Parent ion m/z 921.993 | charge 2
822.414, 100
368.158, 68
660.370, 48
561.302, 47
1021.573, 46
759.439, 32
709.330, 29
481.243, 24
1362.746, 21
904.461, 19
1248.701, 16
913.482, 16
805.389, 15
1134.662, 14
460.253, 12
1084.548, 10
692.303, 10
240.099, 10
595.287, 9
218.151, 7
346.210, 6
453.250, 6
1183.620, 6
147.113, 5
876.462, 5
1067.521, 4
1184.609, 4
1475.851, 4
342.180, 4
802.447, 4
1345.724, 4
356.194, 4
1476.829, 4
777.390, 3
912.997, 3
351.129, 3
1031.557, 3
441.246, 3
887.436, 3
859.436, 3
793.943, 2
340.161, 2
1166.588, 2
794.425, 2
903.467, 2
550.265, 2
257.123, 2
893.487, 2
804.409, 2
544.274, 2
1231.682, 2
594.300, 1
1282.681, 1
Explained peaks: y1 = 147.113; y2 = 218.151; b2 = 240.099; internal QQ = 257.123; a3 = 340.161; internal LNN = 342.180; y3 = 346.210; b3-NH3 = 351.129; internal QLN = 356.194; b3 = 368.158; internal NNLV = 441.246; a4 = 453.250; y4 = 460.253; b4 = 481.243; y5-NH3 = 544.274; y5 = 561.302; b5 = 595.287; y6 = 660.370; b6-NH3 = 692.303; b6 = 709.330; y7 = 759.439; a7 = 794.425; y14 2+ = 802.447; b7-H2O = 804.409; b7-NH3 = 805.389; b7 = 822.414; b8-H2O = 903.467; b8-NH3 = 904.461; p-NH3 2+ = 913.482; y9 = 1021.573; b9-NH3 = 1067.521; b9 = 1084.548; y10 = 1134.662; b10-NH3 = 1166.588; b10 = 1183.620; y11-NH3 = 1231.682; y11 = 1248.701; b11 = 1282.681; y12-NH3 = 1345.724; y12 = 1362.746
Possible identities:
#1 [-17.0265]-QQQLNNLVYVVTNQAK: 0.99
Calculated mass: 1841.9636 Da
Share of listed intensity explained: 94%
Cleavages seen: 13 of 15
Organism: Homo sapiens

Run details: Organism: Homo sapiens. Digestion protease: trypsin. Which fragmentation method? HCD.